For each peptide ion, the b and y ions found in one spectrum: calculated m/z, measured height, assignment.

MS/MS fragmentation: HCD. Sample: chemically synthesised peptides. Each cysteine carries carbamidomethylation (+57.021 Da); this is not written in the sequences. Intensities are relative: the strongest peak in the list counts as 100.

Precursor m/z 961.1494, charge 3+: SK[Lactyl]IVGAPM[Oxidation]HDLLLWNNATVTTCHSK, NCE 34
147.11	13	y1
201.12	9	b3^2+
234.14	8	y2
288.16	100	b2
371.20	12	y3
401.24	43	b3
502.75	6	y9^2+
619.32	8	b11^2+
1124.54	33	b10
1237.62	7	b11
1350.71	15	b12
1463.79	17	b13

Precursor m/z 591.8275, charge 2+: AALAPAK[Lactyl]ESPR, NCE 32
143.08	10	b2
175.12	7	y1
256.17	60	b3
272.17	4	y2
327.20	8	b4
344.68	1	y5^2+
359.20	5	y3
424.26	1	b5
428.73	50	y7^2+
464.25	7	y8^2+
488.25	6	y4
495.29	1	b6
520.79	1	y9^2+
688.36	6	y5
695.41	1	b7
759.40	7	y6
856.45	100	y7
927.49	18	y8
1008.54	1	b10
1040.57	4	y9

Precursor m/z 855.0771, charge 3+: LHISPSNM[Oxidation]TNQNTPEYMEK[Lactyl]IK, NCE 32
147.11	17	y1
251.15	100	b2
260.20	4	y2
364.23	55	b3
448.72	9	b8^2+
451.27	21	b4
460.31	10	y3
499.24	3	b9^2+
548.32	1	b5
555.28	43	y8^2+
589.36	11	y4
605.80	5	y9^2+
620.29	8	b11^2+
635.35	4	b6
677.31	8	b12^2+
720.40	8	y5
727.84	12	b13^2+
749.39	9	b7
883.46	17	y6
896.43	11	b8
922.42	4	b16^2+
997.48	8	b9
1008.46	1	y16^2+
1012.50	16	y7
1052.46	2	b18^2+
1109.55	75	y8
1210.60	11	y9
1239.58	4	b11
1324.65	18	y10
1353.62	2	b12
1454.67	2	b13
1551.72	1	b14

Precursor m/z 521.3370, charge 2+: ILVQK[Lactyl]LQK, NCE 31
147.11	34	y1
227.18	75	b2
275.17	17	y2
326.24	12	b3
358.72	4	y5^2+
388.26	16	y3
408.25	19	y6^2+
454.30	2	b4
464.79	1	y7^2+
588.37	17	y4
654.42	8	b5
716.43	70	y5
767.50	4	b6
815.50	100	y6
928.58	37	y7

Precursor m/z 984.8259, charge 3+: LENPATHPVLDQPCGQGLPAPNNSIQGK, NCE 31
147.11	8	y1
204.13	8	y2
243.13	13	b2
332.19	10	y3
357.18	10	b3
429.23	4	y8^2+
445.28	6	y4
454.23	7	b4
464.75	5	y9^2+
480.25	1	b9^2+
532.31	7	y5
569.81	4	y11^2+
594.31	4	b11^2+
626.31	4	b6
646.35	2	y6
763.37	6	b7
815.39	11	b15^2+
819.41	7	y16^2+
857.45	54	y8
860.43	1	b8
879.42	9	b16^2+
907.93	11	b17^2+
928.48	6	y9
959.49	15	b9
997.49	4	y19^2+
1025.54	100	y10
1072.58	7	b10
1138.62	1	y11
1187.61	4	b11
1195.64	2	y12
1214.61	1	y23^2+
1298.65	1	y25^2+
1315.66	11	b12
1375.17	3	b26^2+
1380.72	9	y14
1412.72	1	b13
1572.75	2	b14
1629.77	2	b15
1927.93	2	b18

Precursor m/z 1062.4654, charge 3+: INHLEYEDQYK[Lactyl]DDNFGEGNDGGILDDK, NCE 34
147.11	38	y1
262.14	84	y2
365.19	59	b3
377.17	96	y3
478.28	29	b4
490.25	100	y4
607.32	43	b5
717.38	53	y7
770.38	38	b6
832.40	27	y8
899.43	21	b7
946.45	26	y9
1003.47	56	y10
1014.45	34	b8
1132.51	24	y11
1142.51	47	b9
1189.53	100	y12
1305.57	52	b10

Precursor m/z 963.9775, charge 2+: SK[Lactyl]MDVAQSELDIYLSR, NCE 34
175.12	19	y1
262.15	15	y2
288.16	100	b2
375.24	13	y3
419.20	21	b3
534.22	25	b4
538.30	28	y4
633.29	6	b5
651.38	39	y5
704.33	5	b6
766.41	15	y6
879.49	18	y7
1008.54	17	y8
1095.57	55	y9
1223.63	35	y10
1294.66	97	y11
1393.73	24	y12
1508.76	30	y13
1639.80	27	y14

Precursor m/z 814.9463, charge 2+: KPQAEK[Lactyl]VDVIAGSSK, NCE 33
147.11	24	y1
226.15	100	b2
234.14	41	y2
321.18	19	y3
354.21	11	b3
378.20	55	y4
425.25	9	b4
449.24	73	y5
484.76	16	b8^2+
534.29	16	b9^2+
554.29	15	b5
562.32	33	y6
661.39	22	y7
741.89	5	b14^2+
750.90	66	y14^2+
754.41	17	b6
776.41	33	y8
853.48	23	b7
875.48	26	y9
968.50	30	b8
1067.57	45	b9
1075.60	24	y10
1180.66	24	b10
1204.64	26	y11
1251.69	16	b11
1275.68	50	y12
1308.72	4	b12
1395.75	6	b13
1403.74	21	y13
1482.78	6	b14
1500.79	30	y14

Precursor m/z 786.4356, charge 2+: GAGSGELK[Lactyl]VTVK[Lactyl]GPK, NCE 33
129.07	9	b2
147.11	10	y1
186.09	7	b3
244.17	29	y2
273.12	13	b4
301.19	42	y3
330.14	4	b5
459.18	6	b6
500.81	3	y8^2+
501.30	42	y4
557.35	3	y9^2+
600.37	18	y5
701.42	75	y6
772.38	6	b8
800.49	100	y7
871.45	2	b9
972.50	2	b10
1000.60	88	y8
1071.57	3	b11
1113.69	55	y9
1242.73	12	y10
1299.75	24	y11
1386.78	5	y12
1443.81	4	y13

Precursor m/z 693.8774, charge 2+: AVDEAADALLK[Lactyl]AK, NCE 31
147.11	100	y1
171.11	51	b2
218.15	11	y2
286.14	28	b3
415.18	24	b4
418.27	30	y3
486.22	9	b5
531.35	16	y4
557.26	6	b6
644.43	18	y5
672.28	8	b7
715.47	22	y6
743.32	2	b8
830.50	21	y7
856.40	1	b9
901.54	68	y8
969.49	1	b10
972.57	29	y9
1101.61	9	y10
1216.64	28	y11

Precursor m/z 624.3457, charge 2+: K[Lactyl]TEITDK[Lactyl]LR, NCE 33
175.12	24	y1
288.20	8	y2
302.17	26	b2
302.18	26	y4^2+
352.70	1	y5^2+
409.24	1	y6^2+
431.21	24	b3
488.32	23	y3
544.30	3	b4
603.35	19	y4
704.39	67	y5
817.48	48	y6
946.52	100	y7
1047.57	65	y8